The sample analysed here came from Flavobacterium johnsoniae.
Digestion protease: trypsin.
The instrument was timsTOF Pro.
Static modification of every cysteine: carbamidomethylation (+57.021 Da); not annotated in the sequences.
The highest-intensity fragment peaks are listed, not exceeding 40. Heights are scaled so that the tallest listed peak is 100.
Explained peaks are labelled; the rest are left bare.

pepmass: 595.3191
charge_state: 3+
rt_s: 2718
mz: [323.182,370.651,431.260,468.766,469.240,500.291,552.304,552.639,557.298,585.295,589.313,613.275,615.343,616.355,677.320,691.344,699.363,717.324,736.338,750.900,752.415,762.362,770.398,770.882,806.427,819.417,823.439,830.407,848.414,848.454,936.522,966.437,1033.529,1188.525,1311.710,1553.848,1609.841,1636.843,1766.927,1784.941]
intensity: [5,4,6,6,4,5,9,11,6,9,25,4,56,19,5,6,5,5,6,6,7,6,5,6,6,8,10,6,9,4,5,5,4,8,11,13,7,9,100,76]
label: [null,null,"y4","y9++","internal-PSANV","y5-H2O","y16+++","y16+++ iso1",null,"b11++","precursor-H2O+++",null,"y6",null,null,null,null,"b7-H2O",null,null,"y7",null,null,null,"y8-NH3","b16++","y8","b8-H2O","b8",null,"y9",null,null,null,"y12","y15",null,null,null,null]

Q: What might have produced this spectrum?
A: ETGGKDFIIAHPSANVK
Confidence: secure, 99%
Lower-ranked matches: n/a